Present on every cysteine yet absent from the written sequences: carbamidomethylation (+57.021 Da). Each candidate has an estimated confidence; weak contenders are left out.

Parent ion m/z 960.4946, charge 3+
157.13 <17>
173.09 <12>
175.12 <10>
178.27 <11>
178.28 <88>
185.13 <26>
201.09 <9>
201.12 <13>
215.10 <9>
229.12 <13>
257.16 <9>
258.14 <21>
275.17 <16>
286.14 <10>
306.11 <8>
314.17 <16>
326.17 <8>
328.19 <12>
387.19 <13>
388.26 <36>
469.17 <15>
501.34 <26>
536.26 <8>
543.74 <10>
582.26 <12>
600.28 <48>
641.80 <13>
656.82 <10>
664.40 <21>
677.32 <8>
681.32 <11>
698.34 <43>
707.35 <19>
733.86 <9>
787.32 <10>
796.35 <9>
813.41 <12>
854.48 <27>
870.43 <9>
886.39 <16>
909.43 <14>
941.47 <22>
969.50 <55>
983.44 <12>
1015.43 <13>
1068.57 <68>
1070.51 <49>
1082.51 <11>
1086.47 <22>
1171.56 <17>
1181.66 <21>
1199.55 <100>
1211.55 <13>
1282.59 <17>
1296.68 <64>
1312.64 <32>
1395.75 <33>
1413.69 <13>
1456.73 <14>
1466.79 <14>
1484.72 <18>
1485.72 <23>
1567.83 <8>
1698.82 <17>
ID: IAEVDREGAEELTAVDIVDW(+3.99)YLLQK [high, 90%]
Modified residues: oxidation to kynurenine on W20
Chemical formula: C128H203N31O44
Monoisotopic mass: 2878.4600 Da
Share of listed intensity explained: 78%
Source protein: DNA replication licensing factor MCM6 (MCM6, P53091)
Protein's organism: Saccharomyces cerevisiae
Neutral mass: 2878.462 Da
Order taken from the database: I1-A2, V4-E7, Q24-K25
Peak annotations: 275.17 y2 +QK | 388.26 y3 +L | 501.34 y4 +L | 664.40 y5 +Y | 854.48 y6 +W(+3.99) | 969.50 y7 +D | 1068.57 y8 +V | 1181.66 y9 +I | 1296.68 y10 +D | 1395.75 y11 +V | 1466.79 y12 +A | 1567.83 y13 +T | 185.13 b2 +IA | 314.17 b3 +E | 813.41 b7 | 870.43 b8 +G | 941.47 b9 +A | 1070.51 b10 +E | 1199.55 b11 +E | 600.28 b11++ | 1312.64 b12 +L | 656.82 b12++ | 1413.69 b13 +T | 707.35 b13++ | 1484.72 b14 +A | 1698.82 b16 +VD | 257.16 y2-H2O | 258.14 y2-NH3 | 698.34 b13-H2O++ | 733.86 b14-H2O++ | 157.13 a2 | 1171.56 a11 | 1456.73 a14 | 173.09 int. TA | 201.09 int. AE | 201.12 int. EV-CO | 215.10 int. VD | 229.12 int. EV | 286.14 int. AVD | 306.11 int. DW(+3.99) | 328.19 int. VDI | 387.19 int. TAVD | 469.17 int. DW(+3.99)Y | 582.26 int. DW(+3.99)YL | 1485.72 b14 iso1

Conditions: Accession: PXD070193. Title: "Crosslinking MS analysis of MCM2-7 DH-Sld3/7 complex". Organism: Saccharomyces cerevisiae. Sample conditions: run type: fraction series; material: purified MCM2-7 double hexamer-Sld3/Sld7 protein complex; treatment: BS3 crosslinking; dose: 5 mM BS3; extract: tryptic peptides, size exclusion enriched crosslinked peptides; fraction: SEC fraction 5. enzyme=trypsin. Acquisition instrument: Orbitrap Fusion Lumos.